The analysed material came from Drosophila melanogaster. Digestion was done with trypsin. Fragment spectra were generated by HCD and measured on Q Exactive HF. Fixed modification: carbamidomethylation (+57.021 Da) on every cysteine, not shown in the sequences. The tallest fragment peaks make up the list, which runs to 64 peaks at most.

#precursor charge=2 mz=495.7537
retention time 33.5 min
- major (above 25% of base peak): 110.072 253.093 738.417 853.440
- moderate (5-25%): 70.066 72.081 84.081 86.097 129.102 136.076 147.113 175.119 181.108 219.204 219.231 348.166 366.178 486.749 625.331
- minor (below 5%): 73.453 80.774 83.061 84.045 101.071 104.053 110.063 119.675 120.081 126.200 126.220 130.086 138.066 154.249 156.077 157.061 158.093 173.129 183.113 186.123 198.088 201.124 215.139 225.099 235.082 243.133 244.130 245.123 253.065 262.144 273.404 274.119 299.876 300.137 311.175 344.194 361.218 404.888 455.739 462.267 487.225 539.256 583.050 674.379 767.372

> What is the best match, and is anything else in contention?
HDIYTVSR (high)

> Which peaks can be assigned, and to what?
imm(V) (72.08), imm(L/I) (86.10), imm(H) (110.07), imm(Y) (136.08), y1-17 (158.09), TV-28 internal (173.13), y1 (175.12), TV-18 internal (183.11), TV internal (201.12), a2 (225.10), b2-18 (235.08), y2-17 (245.12), b2 (253.09), y3-17 (344.19), b3-18 (348.17), y3 (361.22), b3 (366.18), y4 (462.27), p-18^2 (486.75), y5 (625.33), y6 (738.42), y7 (853.44)

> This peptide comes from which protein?
ATP-dependent RNA helicase SUV3 homolog, mitochondrial (Suv3, Q9VN03), residues 363 to 370.

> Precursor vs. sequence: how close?
Against the calculated m/z of 495.7538, the error is -0.2 ppm.

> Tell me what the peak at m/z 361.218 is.
The ion observed at m/z 361.218 is y3. It represents the last 3 residues (VSR), charge 1+.

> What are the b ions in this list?
b2 and b3.